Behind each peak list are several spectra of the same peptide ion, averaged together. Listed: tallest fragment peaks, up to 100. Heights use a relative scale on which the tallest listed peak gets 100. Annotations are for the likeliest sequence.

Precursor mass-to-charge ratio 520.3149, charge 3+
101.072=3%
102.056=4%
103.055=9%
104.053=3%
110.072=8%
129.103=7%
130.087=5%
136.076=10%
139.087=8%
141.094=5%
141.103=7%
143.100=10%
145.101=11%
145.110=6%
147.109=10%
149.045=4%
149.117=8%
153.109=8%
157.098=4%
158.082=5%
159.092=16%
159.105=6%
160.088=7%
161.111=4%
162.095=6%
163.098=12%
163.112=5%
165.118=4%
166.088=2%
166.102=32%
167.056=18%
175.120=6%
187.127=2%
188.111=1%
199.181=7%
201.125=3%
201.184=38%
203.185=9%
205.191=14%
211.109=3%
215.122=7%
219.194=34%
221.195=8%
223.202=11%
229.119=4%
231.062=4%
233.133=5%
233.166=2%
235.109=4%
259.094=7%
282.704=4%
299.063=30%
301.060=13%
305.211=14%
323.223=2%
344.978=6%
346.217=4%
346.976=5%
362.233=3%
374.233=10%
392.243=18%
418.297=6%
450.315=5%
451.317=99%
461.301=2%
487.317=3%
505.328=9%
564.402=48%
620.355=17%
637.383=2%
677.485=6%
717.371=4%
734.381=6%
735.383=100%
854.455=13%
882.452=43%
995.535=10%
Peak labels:
y1 451.32
y2 564.40
y2²⁺ 282.70
y3 677.49
b1 392.24
b2 505.33
b3 620.36
b4 735.38
b5 882.45
b6 995.54
b2-H2O 487.32
b4-H2O 717.37
a5 854.46
internal LD-CO 201.13
internal LD 229.12
internal DD 231.06
intact tag 305.21
Suggested sequence: (+304.21)-SLDDFLIK(+304.21)
Assignment confidence: confident
Modifications: an iTRAQ 8-plex tag on the N-terminus and an iTRAQ 8-plex tag on K8; Formula: C58[13C]14H119N15[15N]2O20; Calculated mass: 1557.9228 Da; Bond coverage: 7 of 7; Residues the ladder does not order: none

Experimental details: This one is from Escherichia coli. Fragmentation was done with HCD.